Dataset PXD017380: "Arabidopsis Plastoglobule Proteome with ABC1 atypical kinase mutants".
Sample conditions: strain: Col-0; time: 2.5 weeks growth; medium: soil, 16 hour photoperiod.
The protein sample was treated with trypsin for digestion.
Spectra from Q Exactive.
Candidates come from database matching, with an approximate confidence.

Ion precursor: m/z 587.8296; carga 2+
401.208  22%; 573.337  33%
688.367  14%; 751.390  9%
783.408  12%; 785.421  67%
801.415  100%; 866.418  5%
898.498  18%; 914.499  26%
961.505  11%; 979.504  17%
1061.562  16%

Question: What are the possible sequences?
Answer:
  IFLP(ox)DGLLDR	90%

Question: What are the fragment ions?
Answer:
801.415: y7
573.337: y5
914.499: y8
401.208: y7^2
1061.562: y9
688.367: y6
783.408: y7-H2O